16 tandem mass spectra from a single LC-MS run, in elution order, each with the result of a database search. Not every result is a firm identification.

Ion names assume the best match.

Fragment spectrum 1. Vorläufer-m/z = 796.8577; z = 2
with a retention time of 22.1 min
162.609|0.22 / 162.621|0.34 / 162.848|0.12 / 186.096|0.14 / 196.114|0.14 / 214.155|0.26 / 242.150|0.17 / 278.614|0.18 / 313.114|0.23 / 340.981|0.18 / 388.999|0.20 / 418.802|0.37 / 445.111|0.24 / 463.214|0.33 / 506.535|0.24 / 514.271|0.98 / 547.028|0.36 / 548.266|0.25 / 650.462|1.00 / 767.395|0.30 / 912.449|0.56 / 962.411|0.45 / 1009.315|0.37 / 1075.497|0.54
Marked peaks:
  912.449 y(8)
  242.150 b(2) +QI
  514.271 b(5) +ASN
  548.266 y(10)-H3PO4^2+
  214.155 a(2)
Suggested sequence: QIASNS[+79.9663]PEATPQNR
ID confidence: 0.80
Also possible: QIAS[+79.9663]NSPEATPQNR (0.05)
The doubt is over which residue is modified.
Neutral mass: 1591.701 Da

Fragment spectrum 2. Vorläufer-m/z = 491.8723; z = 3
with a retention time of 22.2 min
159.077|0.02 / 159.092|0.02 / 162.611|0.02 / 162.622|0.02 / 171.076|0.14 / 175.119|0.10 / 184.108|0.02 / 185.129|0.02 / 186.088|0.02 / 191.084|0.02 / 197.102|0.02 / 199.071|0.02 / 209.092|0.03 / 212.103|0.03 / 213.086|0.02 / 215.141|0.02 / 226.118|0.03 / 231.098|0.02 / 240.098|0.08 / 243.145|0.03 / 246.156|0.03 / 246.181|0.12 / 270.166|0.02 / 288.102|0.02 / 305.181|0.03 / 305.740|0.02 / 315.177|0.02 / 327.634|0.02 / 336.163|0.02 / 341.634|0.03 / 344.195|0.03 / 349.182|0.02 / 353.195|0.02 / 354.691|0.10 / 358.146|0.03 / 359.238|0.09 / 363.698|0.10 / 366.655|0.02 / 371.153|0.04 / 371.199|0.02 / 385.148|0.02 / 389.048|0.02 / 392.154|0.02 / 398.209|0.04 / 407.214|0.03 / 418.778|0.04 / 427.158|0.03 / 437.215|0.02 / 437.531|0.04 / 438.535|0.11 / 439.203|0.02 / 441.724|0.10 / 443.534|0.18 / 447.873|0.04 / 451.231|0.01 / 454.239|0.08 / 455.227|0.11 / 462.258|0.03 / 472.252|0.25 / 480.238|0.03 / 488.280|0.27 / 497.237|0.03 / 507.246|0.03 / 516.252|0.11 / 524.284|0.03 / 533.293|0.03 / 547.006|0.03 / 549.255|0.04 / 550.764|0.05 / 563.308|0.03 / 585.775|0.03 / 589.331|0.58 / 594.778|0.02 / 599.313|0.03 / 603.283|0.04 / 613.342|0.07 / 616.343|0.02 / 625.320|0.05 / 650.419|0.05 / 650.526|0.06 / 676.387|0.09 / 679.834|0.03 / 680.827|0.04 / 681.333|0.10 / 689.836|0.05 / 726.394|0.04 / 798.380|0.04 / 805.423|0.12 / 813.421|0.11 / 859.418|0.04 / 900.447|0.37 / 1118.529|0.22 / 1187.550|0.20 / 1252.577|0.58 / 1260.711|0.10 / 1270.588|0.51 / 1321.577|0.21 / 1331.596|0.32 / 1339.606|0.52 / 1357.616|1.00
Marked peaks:
  175.119 y(1) +R
  246.156 y(2) +A
  359.238 y(3) +L
  488.280 y(4) +E
  589.331 y(5) +T
  726.394 y(6) +H
  363.698 y(6)^2+
  813.421 y(7) +S
  407.214 y(7)^2+
  900.447 y(8) +S
  516.252 y(9)^2+ +M
  1118.529 y(10) +S
  603.283 y(11)^2+ +S
  354.691 y(6)-H2O^2+
  398.209 y(7)-H2O^2+
  441.724 y(8)-H2O^2+
  507.246 y(9)-H2O^2+
  550.764 y(10)-H2O^2+
  1187.550 y(11)-H2O
  171.076 b(2)-H3PO4
Suggested sequence: S[+79.9663]TSSMSSHTELAR
ID confidence: 0.75
Also possible: ST[+79.9663]SSMSSHTELAR (0.20)
The doubt is over which residue is modified.
Neutral mass: 1472.595 Da

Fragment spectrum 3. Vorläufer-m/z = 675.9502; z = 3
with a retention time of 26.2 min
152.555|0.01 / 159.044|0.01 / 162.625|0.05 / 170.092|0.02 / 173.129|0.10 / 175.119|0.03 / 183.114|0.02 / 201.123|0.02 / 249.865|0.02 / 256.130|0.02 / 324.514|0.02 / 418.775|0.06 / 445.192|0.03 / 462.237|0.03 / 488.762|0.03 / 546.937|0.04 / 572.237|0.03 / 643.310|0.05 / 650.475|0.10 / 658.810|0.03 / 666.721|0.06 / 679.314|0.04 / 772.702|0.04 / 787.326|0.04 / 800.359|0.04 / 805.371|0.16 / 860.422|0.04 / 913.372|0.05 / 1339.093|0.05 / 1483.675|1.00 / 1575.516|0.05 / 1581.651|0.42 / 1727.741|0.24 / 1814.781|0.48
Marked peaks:
  175.119 y(1) +R
  805.371 y(7)
  1581.651 y(14)
  913.372 y(16)^2+ +ED
  201.123 b(2) +IS
  445.192 b(4) +ED
  1483.675 y(14)-H3PO4
  1727.741 y(16)-H3PO4
  1814.781 y(17)-H3PO4
  183.114 b(2)-H2O
  173.129 a(2)
Suggested sequence: ISEDPSRDGPS[+79.9663]PSTEESR
ID confidence: 0.80
Also possible: ISEDPS[+79.9663]RDGPSPSTEESR (0.10)
The doubt is over which residue is modified.
Neutral mass: 2024.829 Da

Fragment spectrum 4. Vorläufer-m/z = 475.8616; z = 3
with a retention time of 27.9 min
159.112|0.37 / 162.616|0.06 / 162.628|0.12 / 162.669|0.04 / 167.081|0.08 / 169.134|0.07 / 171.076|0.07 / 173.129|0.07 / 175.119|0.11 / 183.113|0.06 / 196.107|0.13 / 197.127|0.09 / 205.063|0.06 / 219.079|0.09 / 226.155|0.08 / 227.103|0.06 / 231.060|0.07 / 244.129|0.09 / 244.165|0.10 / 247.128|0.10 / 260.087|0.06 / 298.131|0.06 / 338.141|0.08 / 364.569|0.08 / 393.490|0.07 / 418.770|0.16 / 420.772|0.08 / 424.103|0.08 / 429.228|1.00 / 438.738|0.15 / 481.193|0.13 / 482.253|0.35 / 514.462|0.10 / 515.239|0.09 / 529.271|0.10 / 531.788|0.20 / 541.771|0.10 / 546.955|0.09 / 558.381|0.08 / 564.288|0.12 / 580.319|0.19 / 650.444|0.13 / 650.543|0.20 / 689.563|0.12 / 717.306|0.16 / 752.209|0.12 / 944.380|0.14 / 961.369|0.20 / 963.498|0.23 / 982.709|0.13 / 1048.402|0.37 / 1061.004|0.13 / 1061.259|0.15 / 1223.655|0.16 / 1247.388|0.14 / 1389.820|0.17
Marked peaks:
  247.128 y(2) +LD
  244.129 b(2) +DK
  717.306 b(6)
  961.369 b(8) +ED
  481.193 b(8)^2+
  227.103 b(2)-NH3
Suggested sequence: DKKDDDEDMSLD
ID confidence: 0.90
Explained intensity: 9%
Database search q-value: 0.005
Neutral mass: 1424.563 Da

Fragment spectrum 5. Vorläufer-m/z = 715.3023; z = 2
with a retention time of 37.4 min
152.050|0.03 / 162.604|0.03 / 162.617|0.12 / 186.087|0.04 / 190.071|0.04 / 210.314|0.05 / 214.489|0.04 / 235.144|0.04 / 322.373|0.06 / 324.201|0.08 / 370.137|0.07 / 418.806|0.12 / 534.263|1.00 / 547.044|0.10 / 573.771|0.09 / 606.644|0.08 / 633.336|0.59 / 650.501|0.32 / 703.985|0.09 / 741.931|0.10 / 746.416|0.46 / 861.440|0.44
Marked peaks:
  534.263 y(5)
  633.336 y(6) +V
  746.416 y(7) +L
  861.440 y(8) +D
  186.087 b(2) +AN
  573.771 y(11)-H3PO4^2+
  370.137 b(4)-H3PO4
Suggested sequence: ANS[+79.9663]DTDLVSSQGR
ID confidence: 0.98
Explained intensity: 67%
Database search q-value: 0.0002
Neutral mass: 1428.590 Da

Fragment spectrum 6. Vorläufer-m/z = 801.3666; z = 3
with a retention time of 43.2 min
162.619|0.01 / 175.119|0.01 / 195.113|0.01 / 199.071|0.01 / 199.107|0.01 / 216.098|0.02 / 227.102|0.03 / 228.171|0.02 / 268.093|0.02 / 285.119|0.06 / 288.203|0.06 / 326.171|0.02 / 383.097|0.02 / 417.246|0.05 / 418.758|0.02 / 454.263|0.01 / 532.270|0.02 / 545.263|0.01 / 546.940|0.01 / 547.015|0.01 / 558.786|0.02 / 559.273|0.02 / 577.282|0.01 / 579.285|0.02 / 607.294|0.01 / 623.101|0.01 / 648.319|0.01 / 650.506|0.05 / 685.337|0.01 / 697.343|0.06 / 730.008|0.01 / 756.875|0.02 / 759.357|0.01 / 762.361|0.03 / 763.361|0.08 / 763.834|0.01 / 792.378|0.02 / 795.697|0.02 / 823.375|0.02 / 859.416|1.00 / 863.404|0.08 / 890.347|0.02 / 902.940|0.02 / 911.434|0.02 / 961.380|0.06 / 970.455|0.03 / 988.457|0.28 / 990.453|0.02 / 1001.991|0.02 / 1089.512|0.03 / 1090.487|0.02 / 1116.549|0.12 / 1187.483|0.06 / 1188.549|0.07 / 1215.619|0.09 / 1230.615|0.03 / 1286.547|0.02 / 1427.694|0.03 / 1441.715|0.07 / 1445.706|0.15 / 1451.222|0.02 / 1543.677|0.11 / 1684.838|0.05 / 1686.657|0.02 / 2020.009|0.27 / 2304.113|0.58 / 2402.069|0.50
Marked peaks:
  175.119 y(1) +R
  288.203 y(2) +L
  417.246 y(3) +E
  532.270 y(4) +D
  762.361 y(6) +TE
  859.416 y(7) +P
  988.457 y(8) +E
  1116.549 y(9) +K
  558.786 y(9)^2+
  1215.619 y(10) +V
  1441.715 y(12) +PE
  756.875 y(13)^2+ +A
  1684.838 y(15) +TA
  2020.009 y(18) +PTH
  216.098 b(2) +SQ
  383.097 b(3) +S[+79.9663]
  890.347 b(8)
  961.380 b(9) +A
  1187.483 b(11) +PE
  1286.547 b(12) +V
  1543.677 b(14) +KE
  970.455 y(8)-H2O
  902.940 y(16)-NH3^2+
  1001.991 y(18)-NH3^2+
  199.071 b(2)-NH3
  285.119 b(3)-H3PO4
  863.404 b(9)-H3PO4
  1089.512 b(11)-H3PO4
  1188.549 b(12)-H3PO4
  1445.706 b(14)-H3PO4
  763.834 b(14)-NH3^2+
  795.697 prec-NH3^3+
  199.107 internal-PT
  227.102 internal-PE
  228.171 internal-VK
  326.171 internal-PEV
  454.263 internal-PEVK
  579.285 internal-PTHTAA
Suggested sequence: SQS[+79.9663]PTHTAAPEVKEPTEDELR
ID confidence: 0.98
Explained intensity: 64%
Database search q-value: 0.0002
Neutral mass: 2401.078 Da

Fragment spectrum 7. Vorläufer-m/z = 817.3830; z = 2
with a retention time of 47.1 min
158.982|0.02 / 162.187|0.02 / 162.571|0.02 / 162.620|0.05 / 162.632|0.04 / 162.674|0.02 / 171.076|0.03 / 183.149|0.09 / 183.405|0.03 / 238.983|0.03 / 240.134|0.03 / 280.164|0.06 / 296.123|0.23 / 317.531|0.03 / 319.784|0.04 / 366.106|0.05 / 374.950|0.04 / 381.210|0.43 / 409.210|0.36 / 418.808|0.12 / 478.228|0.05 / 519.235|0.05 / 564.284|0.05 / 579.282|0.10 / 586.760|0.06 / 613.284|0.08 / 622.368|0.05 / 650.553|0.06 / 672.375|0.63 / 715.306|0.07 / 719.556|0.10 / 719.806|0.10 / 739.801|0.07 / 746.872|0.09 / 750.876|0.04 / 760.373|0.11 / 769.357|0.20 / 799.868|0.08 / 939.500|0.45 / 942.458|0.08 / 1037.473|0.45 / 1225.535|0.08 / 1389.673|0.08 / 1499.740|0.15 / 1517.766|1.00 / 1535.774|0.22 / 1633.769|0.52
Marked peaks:
  672.375 y(6)
  1037.473 y(9) +PTS[+79.9663]
  519.235 y(9)^2+
  1225.535 y(11) +ST
  613.284 y(11)^2+
  296.123 b(3) +[-17.0265]-QSP
  409.210 b(4) +I
  939.500 y(9)-H3PO4
  564.284 y(11)-H3PO4^2+
  478.228 b(5)-H2O
  579.282 b(6)-H2O
  1389.673 b(14)-H3PO4
  171.076 a(2)
  381.210 a(4)
  366.106 internal-PTS[+79.9663]
Suggested sequence: [-17.0265]-QSPISTPTS[+79.9663]PGNTRK
ID confidence: 0.85
Also possible: another sequence or form (0.15)
Explained intensity: 46%
Neutral mass: 1632.751 Da

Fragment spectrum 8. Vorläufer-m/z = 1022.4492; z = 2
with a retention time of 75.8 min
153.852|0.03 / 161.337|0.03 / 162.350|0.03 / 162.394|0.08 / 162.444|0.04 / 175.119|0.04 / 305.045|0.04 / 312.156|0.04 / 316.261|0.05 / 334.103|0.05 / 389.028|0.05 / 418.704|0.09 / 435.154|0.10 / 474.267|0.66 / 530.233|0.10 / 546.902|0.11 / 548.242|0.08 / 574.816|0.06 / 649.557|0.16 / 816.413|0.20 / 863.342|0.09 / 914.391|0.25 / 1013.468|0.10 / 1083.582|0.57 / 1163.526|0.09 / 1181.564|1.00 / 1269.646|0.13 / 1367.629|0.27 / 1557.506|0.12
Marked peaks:
  175.119 y(1) +R
  474.267 y(4) +PTT
  914.391 y(8)
  1013.468 y(9) +V
  1181.564 y(11) +PA
  1367.629 y(13) +AD
  334.103 b(3) +MSD
  435.154 b(4) +T
  548.242 b(5) +L
  863.342 b(8) +EAD
  816.413 y(8)-H3PO4
  1083.582 y(11)-H3PO4
  1163.526 y(11)-H2O
  1269.646 y(13)-H3PO4
  530.233 b(5)-H2O
Suggested sequence: MSDTLEADPAVTTGT[+79.9663]PTTR
ID confidence: 0.70
Also possible: MSDTLEADPAVTT[+79.9663]GTPTTR (0.15); MSDTLEADPAVT[+79.9663]TGTPTTR (0.10)
The doubt is over which residue is modified.
Neutral mass: 2042.884 Da

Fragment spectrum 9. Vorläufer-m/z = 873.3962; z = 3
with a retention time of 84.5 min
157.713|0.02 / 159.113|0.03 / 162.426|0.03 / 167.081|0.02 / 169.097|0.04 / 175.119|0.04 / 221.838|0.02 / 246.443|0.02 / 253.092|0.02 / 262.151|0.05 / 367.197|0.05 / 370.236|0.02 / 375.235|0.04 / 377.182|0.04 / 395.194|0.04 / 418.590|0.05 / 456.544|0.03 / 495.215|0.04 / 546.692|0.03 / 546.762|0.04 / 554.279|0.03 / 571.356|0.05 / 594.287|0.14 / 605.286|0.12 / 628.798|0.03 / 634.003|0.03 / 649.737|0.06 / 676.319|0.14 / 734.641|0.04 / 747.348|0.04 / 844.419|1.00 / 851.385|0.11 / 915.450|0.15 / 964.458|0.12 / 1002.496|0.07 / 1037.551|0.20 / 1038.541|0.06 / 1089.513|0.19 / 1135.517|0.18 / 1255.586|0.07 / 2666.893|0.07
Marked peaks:
  175.119 y(1) +R
  605.286 y(5)
  676.319 y(6) +A
  747.348 y(7) +A
  844.419 y(8) +P
  915.450 y(9) +A
  1002.496 y(10) +S
  1089.513 y(11) +S
  495.215 b(4)
  594.287 b(5) +V
  851.385 b(8) +AGE
  964.458 b(9) +I
  1255.586 y(13)-H3PO4
  169.097 internal-AP
  253.092 internal-HD
Suggested sequence: EIHDVAGEIDSVS[+79.9663]PSSAPAASVEDR
ID confidence: 0.95
Also possible: EIHDVAGEIDS[+79.9663]VSPSSAPAASVEDR (0.05)
The doubt is over which residue is modified.
Explained intensity: 64%
Neutral mass: 2617.167 Da

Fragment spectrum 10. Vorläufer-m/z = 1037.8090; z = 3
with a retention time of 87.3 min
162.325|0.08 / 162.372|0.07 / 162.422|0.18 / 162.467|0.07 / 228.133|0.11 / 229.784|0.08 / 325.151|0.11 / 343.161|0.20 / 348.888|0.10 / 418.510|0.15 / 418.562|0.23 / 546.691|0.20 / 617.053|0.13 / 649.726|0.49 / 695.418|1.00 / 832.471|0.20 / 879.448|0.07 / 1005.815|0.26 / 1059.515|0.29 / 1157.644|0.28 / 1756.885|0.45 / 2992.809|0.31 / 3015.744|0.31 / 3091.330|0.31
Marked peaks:
  695.418 y(6)
  832.471 y(7) +H
  1157.644 y(10) +EPV
  1756.885 y(16)
  228.133 b(2) +IN
  343.161 b(3) +D
  325.151 b(3)-H2O
Suggested sequence: INDLEGGQM[+15.9949]DVS[+79.9663]PGQTTDEPVHPVNIPR
ID confidence: 0.60
Also possible: another sequence or form (0.40)
Neutral mass: 3110.405 Da

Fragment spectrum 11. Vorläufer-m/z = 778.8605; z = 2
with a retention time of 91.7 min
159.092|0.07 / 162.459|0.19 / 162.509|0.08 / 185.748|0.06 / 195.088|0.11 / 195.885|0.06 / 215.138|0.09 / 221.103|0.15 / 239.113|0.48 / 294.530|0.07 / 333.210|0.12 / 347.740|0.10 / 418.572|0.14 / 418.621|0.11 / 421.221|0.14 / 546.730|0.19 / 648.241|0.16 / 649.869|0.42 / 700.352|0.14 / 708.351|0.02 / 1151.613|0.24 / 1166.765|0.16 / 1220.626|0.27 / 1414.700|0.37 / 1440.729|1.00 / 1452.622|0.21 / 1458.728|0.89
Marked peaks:
  333.210 y(3) +SVK
  1151.613 y(11)
  239.113 b(2) +HT
  648.241 b(5) +S[+79.9663]LE
  1220.626 y(12)-H3PO4
  221.103 b(2)-H2O
  421.221 b(4)-H3PO4
Suggested sequence: HTS[+79.9663]LEGAGPFFSVK
ID confidence: 0.90
Explained intensity: 26%
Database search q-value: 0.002
Neutral mass: 1555.706 Da

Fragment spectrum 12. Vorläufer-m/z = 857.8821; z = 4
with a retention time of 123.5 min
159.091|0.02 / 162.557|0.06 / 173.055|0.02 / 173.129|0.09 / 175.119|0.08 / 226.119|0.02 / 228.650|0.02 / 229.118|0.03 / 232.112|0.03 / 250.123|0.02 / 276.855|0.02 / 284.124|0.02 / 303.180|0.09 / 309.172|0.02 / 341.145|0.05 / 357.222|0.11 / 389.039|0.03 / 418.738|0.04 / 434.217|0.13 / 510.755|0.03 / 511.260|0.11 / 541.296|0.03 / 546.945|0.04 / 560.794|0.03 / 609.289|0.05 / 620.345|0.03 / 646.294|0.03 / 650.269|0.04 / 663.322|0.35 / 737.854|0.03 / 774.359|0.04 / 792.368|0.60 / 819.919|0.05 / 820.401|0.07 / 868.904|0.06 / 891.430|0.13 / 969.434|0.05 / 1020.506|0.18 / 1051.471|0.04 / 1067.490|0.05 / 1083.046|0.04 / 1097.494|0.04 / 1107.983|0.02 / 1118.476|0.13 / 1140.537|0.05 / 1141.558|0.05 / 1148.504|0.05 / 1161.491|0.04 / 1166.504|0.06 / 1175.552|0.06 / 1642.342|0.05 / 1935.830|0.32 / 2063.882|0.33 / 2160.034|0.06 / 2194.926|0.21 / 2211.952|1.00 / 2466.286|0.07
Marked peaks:
  175.119 y(1) +R
  303.180 y(2) +Q
  434.217 y(3) +M
  663.322 y(5) +TQ
  792.368 y(6) +E
  891.430 y(7) +V
  1051.471 y(8) +C[+57.0215]
  1166.504 y(9) +D
  1935.830 y(15)
  2211.952 y(17) +FE
  357.222 b(3) +SIR
  1118.476 b(10)
  609.289 b(11)^2+ +V
  868.904 b(15)^2+
  1067.490 b(18)^2+ +PNW
  646.294 y(5)-NH3
  774.359 y(6)-H2O
  1148.504 y(9)-H2O
  2194.926 y(17)-NH3
  1097.494 y(17)-H2O^2+
  620.345 b(6)-H3PO4
  1020.506 b(10)-H3PO4
  510.755 b(10)-H3PO4^2+
  819.919 b(15)-H3PO4^2+
  1140.537 b(20)-H3PO4^2+
  173.129 a(2)
  173.055 internal-GD
  229.118 internal-VE
  159.091 immonium W
Suggested sequence: SIRPPS[+79.9663]IGDDVFESRPNWEDC[+57.0215]VETQMQR
ID confidence: 0.90
Also possible: S[+79.9663]IRPPSIGDDVFESRPNWEDC[+57.0215]VETQMQR (0.05)
The doubt is over which residue is modified.
Explained intensity: 74%
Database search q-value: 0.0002
Neutral mass: 3427.499 Da

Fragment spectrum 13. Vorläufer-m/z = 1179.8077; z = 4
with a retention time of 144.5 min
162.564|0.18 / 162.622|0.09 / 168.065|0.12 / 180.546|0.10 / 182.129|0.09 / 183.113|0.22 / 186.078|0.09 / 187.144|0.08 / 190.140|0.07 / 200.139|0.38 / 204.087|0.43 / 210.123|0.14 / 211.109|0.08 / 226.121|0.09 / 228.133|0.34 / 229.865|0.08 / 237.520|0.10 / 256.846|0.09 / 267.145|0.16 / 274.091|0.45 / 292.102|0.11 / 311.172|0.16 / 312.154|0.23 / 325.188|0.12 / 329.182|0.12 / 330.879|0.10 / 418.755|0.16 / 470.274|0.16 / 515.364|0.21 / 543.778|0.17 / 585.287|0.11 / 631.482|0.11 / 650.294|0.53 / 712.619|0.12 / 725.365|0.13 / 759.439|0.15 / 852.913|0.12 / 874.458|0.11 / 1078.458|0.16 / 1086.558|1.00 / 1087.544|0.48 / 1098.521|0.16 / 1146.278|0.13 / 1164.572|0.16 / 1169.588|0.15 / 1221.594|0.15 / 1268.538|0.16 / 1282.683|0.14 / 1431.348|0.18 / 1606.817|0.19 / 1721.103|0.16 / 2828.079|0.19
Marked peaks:
  515.364 y(4)
  759.439 y(6) +ED
  874.458 y(7) +D
  1086.558 y(9) +PD
  543.778 y(9)^2+
  852.913 y(14)^2+
  1098.521 y(18)^2+
  228.133 b(2) +QV
  329.182 b(3) +T
  1169.588 y(10)-H3PO4
  585.287 y(10)-H3PO4^2+
  1282.683 y(11)-H3PO4
  1606.817 y(14)-H3PO4
  1221.594 y(21)-H3PO4^2+
  210.123 b(2)-H2O
  211.109 b(2)-NH3
  311.172 b(3)-H2O
  312.154 b(3)-NH3
  725.365 b(13)-H2O^2+
  200.139 a(2)
  226.121 internal-PQ
  325.188 internal-PVQ
  470.274 internal-PPFK
Suggested sequence: QVTPPFKPQITDDYGLDNFDTQFTNEPVQLT[+79.9663]PDDEDVIKR
ID confidence: 0.90
Explained intensity: 48%
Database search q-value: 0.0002
Neutral mass: 4715.202 Da

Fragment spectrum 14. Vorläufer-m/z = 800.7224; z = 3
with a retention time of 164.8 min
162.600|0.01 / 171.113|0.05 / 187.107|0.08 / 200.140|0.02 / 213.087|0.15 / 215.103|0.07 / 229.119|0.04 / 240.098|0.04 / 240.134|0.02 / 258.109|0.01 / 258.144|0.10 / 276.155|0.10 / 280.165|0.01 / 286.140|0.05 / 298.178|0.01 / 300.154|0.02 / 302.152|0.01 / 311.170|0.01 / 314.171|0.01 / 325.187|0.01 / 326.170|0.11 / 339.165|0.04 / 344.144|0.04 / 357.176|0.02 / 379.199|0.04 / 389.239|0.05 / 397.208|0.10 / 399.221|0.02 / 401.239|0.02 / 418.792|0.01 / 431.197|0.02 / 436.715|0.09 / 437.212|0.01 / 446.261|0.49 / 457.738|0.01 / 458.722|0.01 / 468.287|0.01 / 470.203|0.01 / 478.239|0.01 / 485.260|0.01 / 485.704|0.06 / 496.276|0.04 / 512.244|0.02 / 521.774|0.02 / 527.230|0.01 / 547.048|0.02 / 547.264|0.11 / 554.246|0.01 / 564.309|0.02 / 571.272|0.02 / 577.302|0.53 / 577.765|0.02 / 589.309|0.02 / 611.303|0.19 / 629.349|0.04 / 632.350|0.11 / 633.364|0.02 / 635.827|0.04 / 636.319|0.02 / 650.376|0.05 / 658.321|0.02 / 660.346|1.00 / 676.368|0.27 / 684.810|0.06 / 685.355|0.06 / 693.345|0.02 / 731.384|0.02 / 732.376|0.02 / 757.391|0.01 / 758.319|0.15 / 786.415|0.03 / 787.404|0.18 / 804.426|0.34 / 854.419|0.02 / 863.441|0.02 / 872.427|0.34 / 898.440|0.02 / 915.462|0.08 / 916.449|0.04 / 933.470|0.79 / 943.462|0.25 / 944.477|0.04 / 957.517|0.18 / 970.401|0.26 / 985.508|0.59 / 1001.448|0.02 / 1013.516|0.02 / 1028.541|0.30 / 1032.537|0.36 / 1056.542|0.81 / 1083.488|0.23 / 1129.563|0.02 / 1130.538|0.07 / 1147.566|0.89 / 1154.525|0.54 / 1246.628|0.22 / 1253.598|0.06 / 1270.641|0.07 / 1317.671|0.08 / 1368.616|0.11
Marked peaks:
  276.155 y(2) +EK
  389.239 y(3) +L
  446.261 y(4) +G
  577.302 y(5) +M
  676.368 y(6) +V
  804.426 y(7) +Q
  933.470 y(8) +E
  1032.537 y(9) +V
  1147.566 y(10) +D
  1246.628 y(11) +V
  1317.671 y(12) +A
  478.239 b(4)
  758.319 b(6) +S[+79.9663]I
  970.401 b(8) +PD
  485.704 b(8)^2+
  1083.488 b(9) +L
  1154.525 b(10) +A
  577.765 b(10)^2+
  1253.598 b(11) +V
  1368.616 b(12) +D
  684.810 b(12)^2+
  258.144 y(2)-H2O
  786.415 y(7)-H2O
  787.404 y(7)-NH3
  915.462 y(8)-H2O
  916.449 y(8)-NH3
  458.722 y(8)-NH3^2+
  1129.563 y(10)-H2O
  1130.538 y(10)-NH3
  547.264 b(5)-H3PO4
  660.346 b(6)-H3PO4
  757.391 b(7)-H3PO4
  379.199 b(7)-H3PO4^2+
  872.427 b(8)-H3PO4
  436.715 b(8)-H3PO4^2+
  985.508 b(9)-H3PO4
  1056.542 b(10)-H3PO4
  1270.641 b(12)-H3PO4
  635.827 b(12)-H3PO4^2+
  685.355 b(13)-H3PO4^2+
  863.441 b(16)-H3PO4^2+
  171.113 internal-AV
  187.107 internal-VD-CO
  213.087 internal-PD
  215.103 internal-VD
  229.119 internal-DL
  240.098 internal-EQ-H2O
  258.109 internal-EQ
  286.140 internal-AVD
  300.154 internal-DLA
  302.152 internal-MGL
  314.171 internal-VDV
  326.170 internal-IPD
  339.165 internal-VEQ-H2O
  344.144 internal-DVE
  357.176 internal-VEQ
  397.208 internal-PDLA
  399.221 internal-DLAV
  431.197 internal-MGLE
  496.276 internal-PDLAV
  611.303 internal-PDLAVD
Suggested sequence: ASRYS[+79.9663]IPDLAVDVEQVMGLEK
ID confidence: 0.95
Explained intensity: 88%
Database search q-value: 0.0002
Neutral mass: 2399.145 Da

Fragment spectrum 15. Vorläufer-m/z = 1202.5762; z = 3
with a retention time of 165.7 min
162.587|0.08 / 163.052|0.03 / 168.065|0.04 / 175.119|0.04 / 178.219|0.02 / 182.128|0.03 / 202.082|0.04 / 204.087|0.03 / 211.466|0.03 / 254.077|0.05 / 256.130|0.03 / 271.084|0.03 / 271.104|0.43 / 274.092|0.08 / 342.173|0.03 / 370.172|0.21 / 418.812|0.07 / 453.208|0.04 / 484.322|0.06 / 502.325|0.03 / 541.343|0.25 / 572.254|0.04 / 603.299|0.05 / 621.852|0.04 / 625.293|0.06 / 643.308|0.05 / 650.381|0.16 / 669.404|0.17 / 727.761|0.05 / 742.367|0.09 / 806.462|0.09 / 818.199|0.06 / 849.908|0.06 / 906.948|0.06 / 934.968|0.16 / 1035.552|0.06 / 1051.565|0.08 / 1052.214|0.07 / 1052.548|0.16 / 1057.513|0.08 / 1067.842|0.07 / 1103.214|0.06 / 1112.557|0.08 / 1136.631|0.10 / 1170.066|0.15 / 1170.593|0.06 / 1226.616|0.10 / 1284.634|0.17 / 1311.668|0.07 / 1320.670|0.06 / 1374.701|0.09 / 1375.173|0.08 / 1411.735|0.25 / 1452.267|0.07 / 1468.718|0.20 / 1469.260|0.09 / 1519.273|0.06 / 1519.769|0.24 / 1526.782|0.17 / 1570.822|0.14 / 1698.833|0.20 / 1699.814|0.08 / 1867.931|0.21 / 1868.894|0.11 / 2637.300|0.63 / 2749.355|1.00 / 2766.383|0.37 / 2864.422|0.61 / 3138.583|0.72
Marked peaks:
  175.119 y(1) +R
  484.322 y(4) +PIV
  541.343 y(5) +G
  669.404 y(6) +Q
  806.462 y(7) +H
  1035.552 y(9) +QT
  1136.631 y(10) +T
  1411.735 y(12) +QF
  1526.782 y(13) +D
  1698.833 y(15) +GD
  849.908 y(15)^2+
  1868.894 y(17) +GL
  934.968 y(17)^2+
  1112.557 y(20)^2+ +LLE
  1170.066 y(21)^2+ +D
  1226.616 y(22)^2+ +L
  2766.383 y(25) +QAD
  1468.718 y(27)^2+ +AV
  1519.273 y(28)^2+ +T
  3138.583 y(29) +T
  202.082 b(2) +SN
  2749.355 y(25)-NH3
  1374.701 y(25)-H2O^2+
  1375.173 y(25)-NH3^2+
  271.104 b(3)-H3PO4
  370.172 b(4)-H3PO4
  643.308 b(7)-H3PO4
  742.367 b(8)-H3PO4
Suggested sequence: SNS[+79.9663]VTTAVQADLDLLEGLGDDQFTQTHQGPIVR
ID confidence: 0.75
Also possible: S[+79.9663]NSVTTAVQADLDLLEGLGDDQFTQTHQGPIVR (0.10); SNSVT[+79.9663]TAVQADLDLLEGLGDDQFTQTHQGPIVR (0.10)
The doubt is over which residue is modified.
Neutral mass: 3604.707 Da

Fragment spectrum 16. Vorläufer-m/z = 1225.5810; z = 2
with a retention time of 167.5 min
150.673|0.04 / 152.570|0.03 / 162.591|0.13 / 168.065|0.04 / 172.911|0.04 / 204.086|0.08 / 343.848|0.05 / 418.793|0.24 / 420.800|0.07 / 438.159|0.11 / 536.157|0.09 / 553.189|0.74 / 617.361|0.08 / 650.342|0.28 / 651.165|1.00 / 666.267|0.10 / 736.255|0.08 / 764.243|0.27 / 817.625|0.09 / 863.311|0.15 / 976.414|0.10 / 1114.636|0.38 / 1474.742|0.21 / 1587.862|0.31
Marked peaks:
  617.361 y(6)
  1114.636 y(11)
  1474.742 y(15)
  1587.862 y(16) +L
  651.165 b(5)
  764.243 b(6) +I
  863.311 b(7) +V
  976.414 b(8) +L
  438.159 b(4)-H3PO4
  553.189 b(5)-H3PO4
  666.267 b(6)-H3PO4
  736.255 a(6)
Suggested sequence: [-17.0265]-QES[+79.9663]QDIVLGGDMPISSIQATVAK
ID confidence: 0.90
Explained intensity: 75%
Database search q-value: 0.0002
Neutral mass: 2449.147 Da

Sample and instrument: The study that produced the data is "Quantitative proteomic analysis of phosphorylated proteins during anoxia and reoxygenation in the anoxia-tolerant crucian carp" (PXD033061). The sample originates from Carassius carassius. Recorded for this sample: material: brain; extract: phosphopeptides (TiO2 enrichment). Protease used: trypsin. The instrument used was Q Exactive.